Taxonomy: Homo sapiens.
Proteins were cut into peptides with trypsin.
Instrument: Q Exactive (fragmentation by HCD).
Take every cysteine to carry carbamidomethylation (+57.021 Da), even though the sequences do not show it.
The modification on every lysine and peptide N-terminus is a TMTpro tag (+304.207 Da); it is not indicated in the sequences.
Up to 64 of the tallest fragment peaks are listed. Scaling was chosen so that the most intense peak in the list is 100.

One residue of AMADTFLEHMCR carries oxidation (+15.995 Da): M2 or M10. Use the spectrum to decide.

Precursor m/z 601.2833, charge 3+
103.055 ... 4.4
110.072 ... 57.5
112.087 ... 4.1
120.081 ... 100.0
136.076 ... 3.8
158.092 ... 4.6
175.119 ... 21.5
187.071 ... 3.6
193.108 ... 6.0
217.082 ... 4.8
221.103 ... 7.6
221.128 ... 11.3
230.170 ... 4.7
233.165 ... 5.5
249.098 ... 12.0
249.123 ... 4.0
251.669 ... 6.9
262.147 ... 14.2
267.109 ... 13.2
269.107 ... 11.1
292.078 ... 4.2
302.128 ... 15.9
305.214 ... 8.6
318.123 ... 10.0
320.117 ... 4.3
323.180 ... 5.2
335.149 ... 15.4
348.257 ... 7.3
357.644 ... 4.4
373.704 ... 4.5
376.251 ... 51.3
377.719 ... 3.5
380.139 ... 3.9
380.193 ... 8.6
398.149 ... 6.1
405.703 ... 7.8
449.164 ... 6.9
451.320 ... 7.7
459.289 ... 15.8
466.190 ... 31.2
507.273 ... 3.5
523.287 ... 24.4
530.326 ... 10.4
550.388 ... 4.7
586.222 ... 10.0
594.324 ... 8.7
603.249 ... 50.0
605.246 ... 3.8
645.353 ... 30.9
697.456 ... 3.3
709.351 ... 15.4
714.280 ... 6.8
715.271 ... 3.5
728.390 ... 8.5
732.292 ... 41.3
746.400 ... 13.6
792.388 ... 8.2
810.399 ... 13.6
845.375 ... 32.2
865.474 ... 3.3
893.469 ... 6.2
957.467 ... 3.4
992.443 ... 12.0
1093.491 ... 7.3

The site that agrees with y4 at 603.249, y5 at 732.292 and y6 at 845.375 is M2 and not M10. Modification site M2, peptide AM[Oxidation]ADTFLEHMCR.

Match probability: 0.99
Fragment annotation: 175.12 = y1; 335.15 = y2; 466.19 = y3; 603.25 = y4; 302.13 = y4^2; 732.29 = y5; 845.38 = y6; 992.44 = y7; 1093.49 = y8; 376.25 = b1; 523.29 = b2; 594.32 = b3; 709.35 = b4; 810.40 = b5; 957.47 = b6; 158.09 = y1-17; 318.12 = y2-17; 449.16 = y3-17; 586.22 = y4-17; 714.28 = y5-18; 715.27 = y5-17; 357.64 = y5-18^2; 459.29 = b2-64; 530.33 = b3-64; 645.35 = b4-64; 746.40 = b5-64; 792.39 = b5-18; 893.47 = b6-64; 348.26 = a1; 187.07 = internal AD; 217.08 = internal DT; 221.13 = internal TF-28; 249.10 = internal EH-18; 249.12 = internal TF; 267.11 = internal EH; 269.11 = internal HM; 292.08 = internal MC; 380.14 = internal EHM-18; 380.19 = internal LEH; 398.15 = internal EHM; 110.07 = imm(H); 112.09 = imm(R-17); 120.08 = imm(F); 305.21 = whole tag